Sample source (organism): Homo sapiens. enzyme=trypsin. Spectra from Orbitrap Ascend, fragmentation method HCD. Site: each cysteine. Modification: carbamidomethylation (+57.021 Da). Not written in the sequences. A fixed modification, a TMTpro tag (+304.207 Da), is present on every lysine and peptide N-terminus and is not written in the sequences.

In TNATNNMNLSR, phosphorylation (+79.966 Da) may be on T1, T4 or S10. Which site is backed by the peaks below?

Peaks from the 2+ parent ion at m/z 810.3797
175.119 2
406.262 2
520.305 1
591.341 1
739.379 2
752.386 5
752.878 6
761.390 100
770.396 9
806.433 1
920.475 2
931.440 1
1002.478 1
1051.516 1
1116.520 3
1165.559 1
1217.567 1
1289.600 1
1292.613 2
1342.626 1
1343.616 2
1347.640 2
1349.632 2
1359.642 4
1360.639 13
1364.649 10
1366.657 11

TNATNNMNLS(ph)R, modified at S10. b6 at 920.475, b7 at 1051.516 and b8 at 1165.559 can be explained by S10 but not by T4. b1 at 406.262, b6 at 920.475 and b8 at 1165.559: consistent with S10, not with T1.

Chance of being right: 99%
Ion assignments: 175.119 (y1); 406.262 (b1); 520.305 (b2); 591.341 (b3); 761.390 (p-98^2); 806.433 (b5); 920.475 (b6); 931.440 (y8-98); 1002.478 (y9-98); 1051.516 (b7); 1116.520 (y10-98); 1165.559 (b8)